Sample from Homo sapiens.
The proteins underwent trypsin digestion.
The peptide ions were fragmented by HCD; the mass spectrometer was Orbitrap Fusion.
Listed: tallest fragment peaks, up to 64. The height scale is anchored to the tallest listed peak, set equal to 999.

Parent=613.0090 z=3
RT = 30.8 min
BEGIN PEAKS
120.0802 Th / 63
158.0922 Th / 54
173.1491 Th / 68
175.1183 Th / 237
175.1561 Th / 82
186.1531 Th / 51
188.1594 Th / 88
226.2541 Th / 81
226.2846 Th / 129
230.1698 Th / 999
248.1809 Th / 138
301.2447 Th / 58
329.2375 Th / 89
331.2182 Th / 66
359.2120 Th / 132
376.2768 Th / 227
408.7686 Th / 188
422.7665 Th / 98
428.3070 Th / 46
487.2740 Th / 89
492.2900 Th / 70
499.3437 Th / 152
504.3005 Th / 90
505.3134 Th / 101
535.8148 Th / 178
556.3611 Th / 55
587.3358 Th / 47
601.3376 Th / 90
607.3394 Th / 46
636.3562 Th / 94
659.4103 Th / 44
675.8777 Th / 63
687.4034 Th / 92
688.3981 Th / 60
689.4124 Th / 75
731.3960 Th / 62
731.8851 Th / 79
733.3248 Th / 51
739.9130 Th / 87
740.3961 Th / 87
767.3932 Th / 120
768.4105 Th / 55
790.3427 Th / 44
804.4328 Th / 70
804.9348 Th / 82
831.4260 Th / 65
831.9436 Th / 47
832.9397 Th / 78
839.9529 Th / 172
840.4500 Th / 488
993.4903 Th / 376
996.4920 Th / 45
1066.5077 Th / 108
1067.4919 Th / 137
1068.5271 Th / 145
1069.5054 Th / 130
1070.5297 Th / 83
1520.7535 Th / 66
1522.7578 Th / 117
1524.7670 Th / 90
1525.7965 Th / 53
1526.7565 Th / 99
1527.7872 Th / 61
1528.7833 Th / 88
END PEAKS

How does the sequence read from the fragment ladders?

The neutral mass of the precursor (m/z 613.0090, 3+) is 1836.005 Da.

y series (read from the C-terminus; start 19.018, water plus a proton):
y1 376.2768: +357.2590 = K(+229.16)
y2 505.3134: +129.0366 = E
y3 636.3562: +131.0428 = M
y4 767.3932: +131.0370 = M
y6 993.4903: +226.0971 = a gap that may be E + P (this step gives no order)
What remains between the final y ion and the whole peptide (MH+)? 843.52 = an unresolved gap

b series, read from the N-terminus, beginning at a proton (1.007):
b1 359.2120: +358.2047 = E with the terminal +229.16
b2 487.2740: +128.0620 = Q

Given the precursor mass, the b ion at 487.2740 and the y ion at 993.4903 break bonds that are 357.26 apart: K(+229.16)

Combined: [+229.1629]-EQK[+229.1629](226.0971 Da)MMEK[+229.1629]. These steps give only the mass of each gap.

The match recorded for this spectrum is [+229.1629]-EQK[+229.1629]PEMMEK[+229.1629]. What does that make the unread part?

226.0971 Da is PE, whose residues add up to 226.095.
The peptide's calculated mass is 1836.009 Da.

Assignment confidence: high, 99%
What each peak is:
376.28	y1
505.31	y2
636.36	y3
767.39	y4
993.49	y6
675.88	y7^2+
739.91	y8^2+
359.21	b1
487.27	b2
422.77	b3^2+
535.81	b5^2+
601.34	b6^2+
731.40	y8-NH3^2+
331.22	a1
607.34	prec-NH3^3+
230.17	whole tag